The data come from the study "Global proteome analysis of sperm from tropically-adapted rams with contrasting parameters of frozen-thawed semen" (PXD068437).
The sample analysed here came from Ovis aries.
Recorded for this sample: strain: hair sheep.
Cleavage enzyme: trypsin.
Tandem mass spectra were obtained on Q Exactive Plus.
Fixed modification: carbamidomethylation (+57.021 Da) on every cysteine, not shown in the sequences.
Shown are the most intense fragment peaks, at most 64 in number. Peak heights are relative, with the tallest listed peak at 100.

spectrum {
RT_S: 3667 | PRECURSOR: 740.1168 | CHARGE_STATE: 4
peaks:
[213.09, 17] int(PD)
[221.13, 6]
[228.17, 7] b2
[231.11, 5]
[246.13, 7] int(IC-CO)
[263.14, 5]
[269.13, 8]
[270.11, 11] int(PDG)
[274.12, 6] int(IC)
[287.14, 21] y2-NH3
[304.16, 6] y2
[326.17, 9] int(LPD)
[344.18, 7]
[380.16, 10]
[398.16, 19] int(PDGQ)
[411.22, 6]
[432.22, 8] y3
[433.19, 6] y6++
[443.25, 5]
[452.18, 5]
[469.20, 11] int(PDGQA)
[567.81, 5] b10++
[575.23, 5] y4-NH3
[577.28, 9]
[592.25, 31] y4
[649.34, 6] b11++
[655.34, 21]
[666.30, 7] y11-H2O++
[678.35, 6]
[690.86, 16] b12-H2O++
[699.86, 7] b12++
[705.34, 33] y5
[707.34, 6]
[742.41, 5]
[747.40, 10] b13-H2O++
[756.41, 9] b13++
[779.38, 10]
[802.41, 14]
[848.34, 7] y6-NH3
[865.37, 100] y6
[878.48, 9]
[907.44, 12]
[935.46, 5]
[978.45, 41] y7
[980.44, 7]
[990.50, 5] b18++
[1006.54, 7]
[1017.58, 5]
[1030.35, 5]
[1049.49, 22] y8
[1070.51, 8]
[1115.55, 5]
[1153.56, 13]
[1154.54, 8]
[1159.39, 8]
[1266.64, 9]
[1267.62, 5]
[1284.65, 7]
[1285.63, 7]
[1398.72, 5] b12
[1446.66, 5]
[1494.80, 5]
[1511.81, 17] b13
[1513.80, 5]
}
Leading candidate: KVPATQHMIQYTLPDGQAICLCQER (prob. 0.99)
Mods: only the fixed ones
Molecular formula: C126H205N37O39S3
Error: +0.8 ppm
Matched intensity: 64%
Cleavages seen: 12 of 24
Protein's organism: Ovis aries
Order taken from the database: K1-V2, P3-Q10, P14-Q17, E24-R25